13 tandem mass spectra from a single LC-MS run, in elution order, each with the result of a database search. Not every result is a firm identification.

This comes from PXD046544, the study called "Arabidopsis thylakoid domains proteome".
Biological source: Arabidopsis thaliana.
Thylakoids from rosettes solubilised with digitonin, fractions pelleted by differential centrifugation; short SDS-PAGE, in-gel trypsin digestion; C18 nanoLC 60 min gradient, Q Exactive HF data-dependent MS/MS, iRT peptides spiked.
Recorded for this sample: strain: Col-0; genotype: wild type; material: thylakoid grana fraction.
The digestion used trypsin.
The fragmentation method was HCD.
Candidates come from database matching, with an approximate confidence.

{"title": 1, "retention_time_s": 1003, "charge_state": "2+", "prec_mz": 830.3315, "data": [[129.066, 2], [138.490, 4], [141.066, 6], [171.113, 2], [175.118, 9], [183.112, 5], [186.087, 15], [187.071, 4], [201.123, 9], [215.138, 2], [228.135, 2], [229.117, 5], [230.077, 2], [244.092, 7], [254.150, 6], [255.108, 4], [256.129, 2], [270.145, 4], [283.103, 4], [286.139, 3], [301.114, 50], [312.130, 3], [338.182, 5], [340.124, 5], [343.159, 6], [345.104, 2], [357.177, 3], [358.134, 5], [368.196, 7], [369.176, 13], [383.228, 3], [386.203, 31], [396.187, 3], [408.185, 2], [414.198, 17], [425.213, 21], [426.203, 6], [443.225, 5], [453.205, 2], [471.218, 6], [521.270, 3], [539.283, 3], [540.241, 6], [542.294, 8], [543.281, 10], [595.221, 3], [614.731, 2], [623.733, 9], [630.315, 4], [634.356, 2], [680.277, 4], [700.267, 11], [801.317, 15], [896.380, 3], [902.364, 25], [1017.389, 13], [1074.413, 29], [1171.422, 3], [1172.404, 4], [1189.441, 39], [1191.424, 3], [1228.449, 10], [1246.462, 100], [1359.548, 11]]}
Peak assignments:
y1 +R: 175.118
y2 +Y: 338.182
y3 +S: 425.213
y4 +D: 540.241
y5 +C[+57.0215]: 700.267
y6 +T: 801.317
y7 +T: 902.364
y8 +D: 1017.389
y9 +G: 1074.413
y10 +N[+0.9840]: 1189.441
y10++: 595.221
y11 +G: 1246.462
y11++: 623.733
y12 +L: 1359.548
y12++: 680.277
b3 +GGA: 186.087
b4 +D: 301.114
b5 +L: 414.198
b6 +G: 471.218
y3-NH3: 408.185
y10-H2O: 1171.422
y10-NH3: 1172.404
y11-H2O: 1228.449
y11-H2O++: 614.731
b4-H2O: 283.103
b5-H2O: 396.187
b6-H2O: 453.205
a5: 386.203
a6: 443.225
int GA: 129.066
int LG: 171.113
int AD: 187.071
int DL-CO: 201.123
int DL: 229.117
int GN[+0.9840]G: 230.077
int GAD: 244.092
int DLG: 286.139
int LGN[+0.9840]G: 343.159
int GN[+0.9840]GD: 345.104
int GADL: 357.177
Best candidate: GGADLGN[+0.9840]GDTTC[+57.0215]DSYR (confidence 99%)
Monoisotopic mass: 1658.6478 Da
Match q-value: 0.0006

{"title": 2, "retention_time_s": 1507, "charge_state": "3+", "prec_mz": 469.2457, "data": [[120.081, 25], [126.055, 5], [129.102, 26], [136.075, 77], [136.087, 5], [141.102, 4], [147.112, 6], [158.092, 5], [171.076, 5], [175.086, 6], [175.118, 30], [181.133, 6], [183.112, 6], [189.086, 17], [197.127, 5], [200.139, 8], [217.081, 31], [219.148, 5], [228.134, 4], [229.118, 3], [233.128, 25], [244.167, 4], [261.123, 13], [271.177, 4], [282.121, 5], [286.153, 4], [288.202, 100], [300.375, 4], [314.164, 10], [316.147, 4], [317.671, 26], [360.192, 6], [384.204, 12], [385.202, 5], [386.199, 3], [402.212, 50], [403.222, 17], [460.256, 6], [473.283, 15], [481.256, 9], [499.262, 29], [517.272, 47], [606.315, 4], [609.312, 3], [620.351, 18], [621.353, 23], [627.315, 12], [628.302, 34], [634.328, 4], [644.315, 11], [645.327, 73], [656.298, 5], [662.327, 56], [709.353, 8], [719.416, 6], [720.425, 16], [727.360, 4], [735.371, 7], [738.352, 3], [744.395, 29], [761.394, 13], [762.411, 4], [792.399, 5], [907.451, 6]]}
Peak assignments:
y1 +R: 175.118
y2 +L: 288.202
y4 +ND: 517.272
y5 +Q: 645.327
y6 +V: 744.395
y7 +Y: 907.451
b2 +KA: 200.139
b3 +W[+15.9949]: 402.212
b4 +P: 499.262
b5 +Y: 662.327
b6 +V: 761.394
y1-NH3: 158.092
y2-NH3: 271.177
y3-NH3: 386.199
y5-H2O: 627.315
y5-NH3: 628.302
y5-H2O++: 314.164
b2-NH3: 183.112
b3-H2O: 384.204
b4-H2O: 481.256
b5-H2O: 644.315
a5: 634.328
int VQ: 228.134
int DL: 229.118
int PY-CO: 233.128
int PY: 261.123
int PYV: 360.192
imm(Y): 136.075
Best candidate: KAW[+15.9949]PYVQNDLR (confidence 75%)

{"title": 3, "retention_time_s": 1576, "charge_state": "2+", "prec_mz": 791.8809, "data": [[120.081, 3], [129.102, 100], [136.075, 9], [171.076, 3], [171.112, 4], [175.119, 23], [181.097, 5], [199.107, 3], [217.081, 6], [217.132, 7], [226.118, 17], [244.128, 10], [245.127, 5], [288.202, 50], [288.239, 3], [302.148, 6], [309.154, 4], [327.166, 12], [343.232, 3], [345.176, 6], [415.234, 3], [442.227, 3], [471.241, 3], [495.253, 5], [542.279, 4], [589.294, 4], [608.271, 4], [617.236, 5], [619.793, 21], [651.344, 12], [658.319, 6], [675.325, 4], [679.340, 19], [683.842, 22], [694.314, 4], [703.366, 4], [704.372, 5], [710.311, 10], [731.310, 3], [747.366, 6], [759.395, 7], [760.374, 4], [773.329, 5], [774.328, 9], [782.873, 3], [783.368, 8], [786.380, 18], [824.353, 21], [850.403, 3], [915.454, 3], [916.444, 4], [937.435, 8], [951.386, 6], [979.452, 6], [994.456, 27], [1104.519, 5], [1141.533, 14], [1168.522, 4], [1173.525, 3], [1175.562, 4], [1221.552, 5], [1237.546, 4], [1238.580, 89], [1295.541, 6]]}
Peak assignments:
y1 +R: 175.119
y2 +L: 288.202
y6: 710.311
y7 +N: 824.353
y8 +I: 937.435
y9 +G: 994.456
y10 +F: 1141.533
y11 +P: 1238.580
y11++: 619.793
y12++ +K: 683.842
b2 +TD: 217.081
b3 +K: 345.176
b4 +P: 442.227
b5 +F: 589.294
b7 +GI: 759.395
b12: 1295.541
y11-NH3: 1221.552
y12-NH3++: 675.325
b3-H2O: 327.166
precursor-H2O++: 782.873
precursor-NH3++: 783.368
int GI: 171.112
int PF-CO: 217.132
int DK: 244.128
int PF: 245.127
int PFG: 302.148
int PFGI: 415.234
imm(F): 120.081
Best candidate: TDKPFGINGSM[+31.9898]DLR (confidence 85%)
Monoisotopic mass: 1581.7457 Da
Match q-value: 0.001

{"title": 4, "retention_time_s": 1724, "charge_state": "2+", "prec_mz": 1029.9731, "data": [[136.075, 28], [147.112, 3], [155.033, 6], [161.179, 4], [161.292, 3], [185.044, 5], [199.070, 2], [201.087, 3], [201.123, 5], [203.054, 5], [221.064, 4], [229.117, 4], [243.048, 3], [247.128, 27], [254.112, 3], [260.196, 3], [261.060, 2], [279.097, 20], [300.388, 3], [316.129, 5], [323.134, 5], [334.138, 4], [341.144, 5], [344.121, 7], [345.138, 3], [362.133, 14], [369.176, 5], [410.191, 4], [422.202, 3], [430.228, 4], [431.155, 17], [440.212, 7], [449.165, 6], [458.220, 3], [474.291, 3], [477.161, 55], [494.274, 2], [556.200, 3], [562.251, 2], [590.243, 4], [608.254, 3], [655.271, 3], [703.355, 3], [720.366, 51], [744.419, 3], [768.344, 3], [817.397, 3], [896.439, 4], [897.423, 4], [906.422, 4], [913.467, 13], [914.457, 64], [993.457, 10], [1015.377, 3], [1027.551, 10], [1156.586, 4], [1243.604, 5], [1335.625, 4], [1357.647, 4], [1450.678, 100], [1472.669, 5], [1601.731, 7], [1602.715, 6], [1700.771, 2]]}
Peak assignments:
y1 +K: 147.112
y2 +L: 260.196
y4 +DV: 474.291
y6 +NN[+0.9840]: 703.355
y8 +GG: 817.397
y9 +P: 914.457
y10 +L: 1027.551
y11 +E: 1156.586
y12 +S: 1243.604
y13 +N: 1357.647
y14 +D: 1472.669
y15 +E: 1601.731
y16 +V: 1700.771
b2 +EA: 201.087
b5 +ASV: 458.220
y9-H2O: 896.439
y9-NH3: 897.423
b3-H2O: 254.112
b4-H2O: 341.144
b5-H2O: 440.212
b10-NH3: 1015.377
a5: 430.228
int GGNN[+0.9840]: 344.121
int PGGNN[+0.9840]D: 556.200
Best candidate: EAASVEDNSELPGGNN[+0.9840]DVLK (confidence 55%); EAASVEDNSELPGGN[+0.9840]NDVLK (confidence 40%)

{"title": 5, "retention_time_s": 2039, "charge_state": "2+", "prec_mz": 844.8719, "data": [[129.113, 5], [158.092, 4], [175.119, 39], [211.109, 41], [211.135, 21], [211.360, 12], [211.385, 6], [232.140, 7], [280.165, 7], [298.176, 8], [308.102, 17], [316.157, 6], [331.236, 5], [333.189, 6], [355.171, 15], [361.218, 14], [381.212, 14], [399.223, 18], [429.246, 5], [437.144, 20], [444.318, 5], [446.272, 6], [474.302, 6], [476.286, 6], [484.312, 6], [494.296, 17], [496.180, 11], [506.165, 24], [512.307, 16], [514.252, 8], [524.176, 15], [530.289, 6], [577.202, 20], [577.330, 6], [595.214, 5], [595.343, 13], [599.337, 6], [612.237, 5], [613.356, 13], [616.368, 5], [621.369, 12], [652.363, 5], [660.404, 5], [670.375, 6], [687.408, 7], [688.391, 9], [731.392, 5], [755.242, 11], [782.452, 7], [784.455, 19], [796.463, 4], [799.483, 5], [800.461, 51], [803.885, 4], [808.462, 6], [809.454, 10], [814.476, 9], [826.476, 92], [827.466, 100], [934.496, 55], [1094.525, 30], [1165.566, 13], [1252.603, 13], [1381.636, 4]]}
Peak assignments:
y1 +R: 175.119
y3 +SV: 361.218
y4 +L: 474.302
y5 +F: 621.369
y8 +PTD: 934.496
y9 +C[+57.0215]: 1094.525
y10 +A: 1165.566
y11 +S: 1252.603
y12 +E: 1381.636
b2 +RC[+47.9847]: 308.102
b3 +E: 437.144
b4 +S: 524.176
b5 +A: 595.214
b6 +C[+57.0215]: 755.242
y1-NH3: 158.092
b4-H2O: 506.165
b5-H2O: 577.202
a1: 129.113
a4: 496.180
Best candidate: RC[+47.9847]ESAC[+57.0215]PTDFLSVR (confidence 90%)
Monoisotopic mass: 1687.7294 Da
Protein match: Photosystem I iron-sulfur center (psaC, P62090)

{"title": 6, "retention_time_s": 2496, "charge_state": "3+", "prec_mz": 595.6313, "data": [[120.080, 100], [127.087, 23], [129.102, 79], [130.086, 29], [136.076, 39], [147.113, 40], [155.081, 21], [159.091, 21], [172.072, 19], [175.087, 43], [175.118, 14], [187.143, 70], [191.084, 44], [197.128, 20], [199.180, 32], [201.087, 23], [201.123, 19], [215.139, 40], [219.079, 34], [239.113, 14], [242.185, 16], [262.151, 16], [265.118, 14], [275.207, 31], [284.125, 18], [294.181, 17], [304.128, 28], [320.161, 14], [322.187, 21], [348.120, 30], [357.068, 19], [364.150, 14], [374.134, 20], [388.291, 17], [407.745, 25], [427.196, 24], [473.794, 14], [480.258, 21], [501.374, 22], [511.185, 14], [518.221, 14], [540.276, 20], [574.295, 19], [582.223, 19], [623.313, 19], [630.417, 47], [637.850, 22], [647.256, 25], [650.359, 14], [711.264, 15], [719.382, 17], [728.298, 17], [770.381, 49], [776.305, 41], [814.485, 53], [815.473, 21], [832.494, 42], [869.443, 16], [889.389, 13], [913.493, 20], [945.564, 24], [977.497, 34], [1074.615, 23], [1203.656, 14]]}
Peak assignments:
y1 +K: 147.113
y2 +K: 275.207
y3 +L: 388.291
y4 +L: 501.374
y5 +E: 630.417
y6 +W[+15.9949]: 832.494
y8 +EL: 1074.615
y9 +E: 1203.656
y10++ +A: 637.850
y11++ +Y: 719.382
b2 +M[+15.9949]A: 219.079
b3 +E: 348.120
b4 +Y: 511.185
b5 +A: 582.223
b6 +E: 711.264
y1-H2O: 129.102
y1-NH3: 130.086
y6-H2O: 814.485
y6-H2O++: 407.745
b2-CH4SO: 155.081
b3-CH4SO: 284.125
b5-CH4SO: 518.221
b7-CH4SO: 776.305
b8-CH4SO: 889.389
a2: 191.084
precursor-CH4SO+++: 574.295
int AEY: 364.150
imm(Y): 136.076
imm(W): 159.091
Best candidate: M[+15.9949]AEYAEELW[+15.9949]ELLKK (confidence 90%)
Monoisotopic mass: 1783.8702 Da
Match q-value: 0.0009

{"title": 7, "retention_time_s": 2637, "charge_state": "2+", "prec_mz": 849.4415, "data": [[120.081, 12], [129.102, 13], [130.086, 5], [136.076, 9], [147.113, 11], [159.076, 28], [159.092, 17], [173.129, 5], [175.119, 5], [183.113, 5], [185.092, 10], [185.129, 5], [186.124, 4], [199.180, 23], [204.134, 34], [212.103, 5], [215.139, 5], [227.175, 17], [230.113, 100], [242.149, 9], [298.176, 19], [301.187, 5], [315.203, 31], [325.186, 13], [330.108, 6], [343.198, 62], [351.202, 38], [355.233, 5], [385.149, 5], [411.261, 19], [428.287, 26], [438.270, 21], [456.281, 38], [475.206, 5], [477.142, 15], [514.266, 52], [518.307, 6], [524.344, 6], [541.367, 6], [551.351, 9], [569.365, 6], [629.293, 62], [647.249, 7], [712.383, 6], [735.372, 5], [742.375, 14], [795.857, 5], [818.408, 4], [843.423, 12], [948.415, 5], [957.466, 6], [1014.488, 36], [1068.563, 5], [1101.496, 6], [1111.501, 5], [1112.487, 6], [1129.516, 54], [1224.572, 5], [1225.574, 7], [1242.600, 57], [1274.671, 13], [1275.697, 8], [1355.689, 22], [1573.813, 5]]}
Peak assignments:
y1 +K: 147.113
y2 +G: 204.134
y3 +F: 351.202
y4 +Y: 514.266
y5 +N[+0.9840]: 629.293
y6 +L: 742.375
y7 +T: 843.423
y8 +N: 957.466
y9 +G: 1014.488
y10 +D: 1129.516
y11 +L: 1242.600
y12 +L: 1355.689
b2 +TG: 159.076
b3 +A: 230.113
b4 +L: 343.198
b5 +L: 456.281
b6 +L: 569.365
y1-H2O: 129.102
y1-NH3: 130.086
y2-H2O: 186.124
y10-H2O: 1111.501
y10-NH3: 1112.487
y11-NH3: 1225.574
b3-H2O: 212.103
b4-H2O: 325.186
b5-H2O: 438.270
b6-H2O: 551.351
a4: 315.203
a5: 428.287
a6: 541.367
int AL: 185.129
int LL-CO: 199.180
int TL: 215.139
int LL: 227.175
int GAL: 242.149
int GALL: 355.233
imm(F): 120.081
imm(Y): 136.076
Best candidate: TGALLLDGNTLN[+0.9840]YFGK (confidence 99%)
Monoisotopic mass: 1696.8672 Da
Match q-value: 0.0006

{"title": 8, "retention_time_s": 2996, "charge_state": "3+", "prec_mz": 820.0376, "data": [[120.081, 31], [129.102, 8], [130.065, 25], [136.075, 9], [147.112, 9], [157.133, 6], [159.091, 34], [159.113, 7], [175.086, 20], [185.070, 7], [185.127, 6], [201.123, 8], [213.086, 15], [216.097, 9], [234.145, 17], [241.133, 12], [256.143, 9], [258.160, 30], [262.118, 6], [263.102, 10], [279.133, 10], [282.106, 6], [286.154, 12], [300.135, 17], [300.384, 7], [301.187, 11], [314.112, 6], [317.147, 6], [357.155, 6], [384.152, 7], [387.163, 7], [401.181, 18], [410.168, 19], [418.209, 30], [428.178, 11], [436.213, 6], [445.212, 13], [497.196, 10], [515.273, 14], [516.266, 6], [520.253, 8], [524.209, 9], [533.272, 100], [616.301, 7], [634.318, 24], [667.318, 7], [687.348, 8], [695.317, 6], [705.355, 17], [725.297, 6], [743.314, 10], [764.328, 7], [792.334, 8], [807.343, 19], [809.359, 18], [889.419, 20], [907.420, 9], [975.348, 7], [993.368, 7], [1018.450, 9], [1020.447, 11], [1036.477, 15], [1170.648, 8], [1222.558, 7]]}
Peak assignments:
y1 +K: 147.112
y2 +S: 234.145
y7: 907.420
y8 +E: 1036.477
y10 +SV: 1222.558
b2 +WV: 286.154
b3 +D: 401.181
b5 +FF: 695.317
b6 +N: 809.359
y1-H2O: 129.102
y5-NH3++: 317.147
y7-H2O: 889.419
y7-H2O++: 445.212
y8-H2O: 1018.450
y17-H2O++: 1020.447
b6-NH3: 792.334
a2: 258.160
a5: 667.318
int EWA: 387.163
int DFF: 410.168
int PDSQ: 428.178
int DFFN: 524.209
imm(F): 120.081
imm(W): 159.091
Best candidate: WVDFFNPDSQSVEWATPW[+31.9898]SK (confidence 20%); WVDFFNPDSQSVEW[+31.9898]ATPWSK (confidence 20%)

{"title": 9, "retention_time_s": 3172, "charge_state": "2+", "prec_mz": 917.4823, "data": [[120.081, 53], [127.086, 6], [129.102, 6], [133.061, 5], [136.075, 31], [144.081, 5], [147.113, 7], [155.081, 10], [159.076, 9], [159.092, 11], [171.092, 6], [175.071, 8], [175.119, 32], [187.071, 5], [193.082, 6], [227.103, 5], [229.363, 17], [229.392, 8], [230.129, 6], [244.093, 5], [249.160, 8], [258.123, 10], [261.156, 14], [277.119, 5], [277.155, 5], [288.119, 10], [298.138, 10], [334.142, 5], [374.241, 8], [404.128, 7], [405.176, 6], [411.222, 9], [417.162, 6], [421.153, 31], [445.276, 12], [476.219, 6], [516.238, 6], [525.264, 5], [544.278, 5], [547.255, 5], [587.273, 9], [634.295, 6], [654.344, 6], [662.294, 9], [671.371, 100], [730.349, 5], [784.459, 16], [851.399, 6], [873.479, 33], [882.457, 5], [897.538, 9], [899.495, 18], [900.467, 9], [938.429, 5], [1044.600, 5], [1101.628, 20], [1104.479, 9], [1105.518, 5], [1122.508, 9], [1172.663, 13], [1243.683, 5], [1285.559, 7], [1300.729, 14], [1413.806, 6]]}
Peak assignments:
y1 +K: 147.113
y2 +N: 261.156
y3 +L: 374.241
y4 +A: 445.276
y6 +PE: 671.371
y7 +I: 784.459
y8 +I: 897.538
y9 +F: 1044.600
y10 +G: 1101.628
y11 +A: 1172.663
y13 +GA: 1300.729
y14 +L: 1413.806
b2 +WA: 258.123
b3 +M[+31.9898]: 421.153
b6 +LGA: 662.294
y1-H2O: 129.102
y6-NH3: 654.344
a2: 230.129
int PE: 227.103
int M[+31.9898]L: 277.119
int PEA: 298.138
int M[+31.9898]LG: 334.142
int IPEA: 411.222
int PEALN: 525.264
imm(F): 120.081
imm(W): 159.092
Best candidate: WAM[+31.9898]LGAAGFIIPEALNK (confidence 85%)
Monoisotopic mass: 1832.9495 Da
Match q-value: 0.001

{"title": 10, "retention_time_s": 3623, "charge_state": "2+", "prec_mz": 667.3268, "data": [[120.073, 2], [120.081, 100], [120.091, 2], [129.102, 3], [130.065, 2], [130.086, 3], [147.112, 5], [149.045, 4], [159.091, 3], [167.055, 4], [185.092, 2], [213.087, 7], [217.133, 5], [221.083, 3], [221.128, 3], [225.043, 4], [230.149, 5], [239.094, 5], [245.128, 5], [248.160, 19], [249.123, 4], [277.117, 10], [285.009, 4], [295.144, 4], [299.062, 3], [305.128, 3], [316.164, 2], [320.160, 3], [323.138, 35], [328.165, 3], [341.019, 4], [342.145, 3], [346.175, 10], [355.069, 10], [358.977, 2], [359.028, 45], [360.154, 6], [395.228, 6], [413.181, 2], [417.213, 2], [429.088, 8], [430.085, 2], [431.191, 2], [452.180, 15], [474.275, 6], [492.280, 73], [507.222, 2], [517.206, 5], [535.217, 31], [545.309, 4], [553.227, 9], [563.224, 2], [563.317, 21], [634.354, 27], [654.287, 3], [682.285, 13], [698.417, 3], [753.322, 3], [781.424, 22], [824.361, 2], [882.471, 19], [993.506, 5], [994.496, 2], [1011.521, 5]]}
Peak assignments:
y1 +K: 147.112
y2 +T: 248.160
y3 +F: 395.228
y4 +P: 492.280
y5 +A: 563.317
y6 +A: 634.354
y7 +F: 781.424
y8 +T: 882.471
y9 +E: 1011.521
b2 +[+27.9949]-FF: 323.138
b3 +E: 452.180
b4 +T: 553.227
y1-H2O: 129.102
y1-NH3: 130.086
y2-H2O: 230.149
y4-H2O: 474.275
y5-H2O: 545.309
y9-H2O: 993.506
b2-H2O: 305.128
b4-H2O: 535.217
b5-H2O: 682.285
b6-H2O: 753.322
b7-H2O: 824.361
a2: 295.144
int PF-CO: 217.133
int TF-CO: 221.128
int PF: 245.128
int TF: 249.123
int FE: 277.117
int APF: 316.164
int TFA: 320.160
int PFT-H2O: 328.165
int PFT: 346.175
int APFT: 417.213
imm(F): 120.081
Best candidate: [+27.9949]-FFETFAAPFTK (confidence 85%)
Monoisotopic mass: 1332.6390 Da
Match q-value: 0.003

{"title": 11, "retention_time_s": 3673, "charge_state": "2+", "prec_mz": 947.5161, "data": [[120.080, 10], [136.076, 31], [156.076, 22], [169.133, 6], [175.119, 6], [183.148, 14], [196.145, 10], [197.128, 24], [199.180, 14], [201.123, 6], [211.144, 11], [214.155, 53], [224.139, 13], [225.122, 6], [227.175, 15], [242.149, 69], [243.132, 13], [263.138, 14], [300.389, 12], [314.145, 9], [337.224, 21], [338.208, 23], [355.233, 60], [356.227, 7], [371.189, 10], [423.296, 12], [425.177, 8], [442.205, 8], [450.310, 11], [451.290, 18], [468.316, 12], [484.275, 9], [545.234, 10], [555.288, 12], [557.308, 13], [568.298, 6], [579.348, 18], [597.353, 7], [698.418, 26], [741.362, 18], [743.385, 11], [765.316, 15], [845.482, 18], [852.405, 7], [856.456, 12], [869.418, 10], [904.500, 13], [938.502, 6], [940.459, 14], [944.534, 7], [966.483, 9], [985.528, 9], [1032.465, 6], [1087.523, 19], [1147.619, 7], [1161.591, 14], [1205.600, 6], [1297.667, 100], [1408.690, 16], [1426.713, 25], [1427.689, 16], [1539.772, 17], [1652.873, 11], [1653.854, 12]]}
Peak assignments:
y1 +H: 156.076
y3 +SA: 314.145
y4 +Q: 442.205
y5 +I: 555.288
y6 +W: 741.362
y7 +Q: 869.418
y8 +A: 940.459
y9 +F: 1087.523
y11 +PI: 1297.667
y12 +E: 1426.713
y13 +I: 1539.772
y14 +L: 1652.873
b2 +QI: 242.149
b3 +L: 355.233
b4 +I: 468.316
b5 +E: 597.353
y4-NH3: 425.177
y7-NH3: 852.405
y12-H2O: 1408.690
b2-H2O: 224.139
b2-NH3: 225.122
b3-H2O: 337.224
b3-NH3: 338.208
b4-H2O: 450.310
b4-NH3: 451.290
b5-H2O: 579.348
a2: 214.155
precursor-H2O++: 938.502
int PI-CO: 183.148
int IL-CO: 199.180
int PI: 211.144
int IL: 227.175
int IE: 243.132
int PIFAQ: 557.308
int PIFAQW: 743.385
imm(F): 120.080
Best candidate: QILIEPIFAQWIQSAH (confidence 99%)
Monoisotopic mass: 1893.0149 Da
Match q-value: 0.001

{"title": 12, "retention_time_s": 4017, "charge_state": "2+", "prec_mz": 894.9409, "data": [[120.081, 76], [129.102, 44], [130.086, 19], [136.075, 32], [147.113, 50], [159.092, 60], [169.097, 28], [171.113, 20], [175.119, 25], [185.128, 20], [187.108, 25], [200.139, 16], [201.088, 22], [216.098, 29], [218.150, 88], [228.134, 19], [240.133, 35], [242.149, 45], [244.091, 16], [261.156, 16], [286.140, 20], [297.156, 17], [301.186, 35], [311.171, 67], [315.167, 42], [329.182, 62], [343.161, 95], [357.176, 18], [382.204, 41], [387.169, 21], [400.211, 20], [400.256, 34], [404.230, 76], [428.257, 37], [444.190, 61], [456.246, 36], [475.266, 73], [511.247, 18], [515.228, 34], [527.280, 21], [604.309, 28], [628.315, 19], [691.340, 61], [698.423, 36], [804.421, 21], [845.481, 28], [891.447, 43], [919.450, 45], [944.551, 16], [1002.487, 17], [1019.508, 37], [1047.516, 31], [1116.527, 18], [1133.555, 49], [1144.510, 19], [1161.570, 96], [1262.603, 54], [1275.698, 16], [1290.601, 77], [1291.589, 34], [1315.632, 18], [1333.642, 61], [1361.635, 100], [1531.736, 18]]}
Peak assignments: no ion series assigned
Best candidate: none found

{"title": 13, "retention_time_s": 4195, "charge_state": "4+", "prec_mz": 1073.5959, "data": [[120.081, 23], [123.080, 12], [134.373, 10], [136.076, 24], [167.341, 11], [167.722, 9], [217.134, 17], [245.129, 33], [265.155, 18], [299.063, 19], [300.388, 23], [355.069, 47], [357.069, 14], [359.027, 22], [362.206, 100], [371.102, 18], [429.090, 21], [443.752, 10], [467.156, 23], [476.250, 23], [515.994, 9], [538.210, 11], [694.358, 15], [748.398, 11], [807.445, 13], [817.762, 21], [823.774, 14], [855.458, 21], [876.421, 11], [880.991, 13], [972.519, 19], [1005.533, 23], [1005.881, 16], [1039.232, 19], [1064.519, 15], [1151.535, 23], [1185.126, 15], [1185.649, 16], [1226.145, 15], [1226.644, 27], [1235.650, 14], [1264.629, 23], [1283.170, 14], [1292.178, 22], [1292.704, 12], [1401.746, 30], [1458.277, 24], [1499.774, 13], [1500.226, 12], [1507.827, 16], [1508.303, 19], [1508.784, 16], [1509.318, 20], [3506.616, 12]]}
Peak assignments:
y2 +FV: 265.155
y3 +P: 362.206
y4 +N: 476.250
y6 +FA: 694.358
y7 +L: 807.445
b14: 1507.827
b22++: 1185.649
b24++ +TI: 1292.704
b29+++: 1039.232
b5-H2O: 538.210
b12-NH3: 1264.629
b17-H2O++: 880.991
imm(F): 120.081
imm(Y): 136.076
Best candidate: Q[+0.9840]PEAEGKIRGTLLLSLAFMEALTIYGLVVALALLFANPFV via the M+1 peak (confidence 50%); QPEAEGKIRGTLLLSLAFMEALTIYGLVVALALLFANPFV via the M+2 peak (confidence 10%)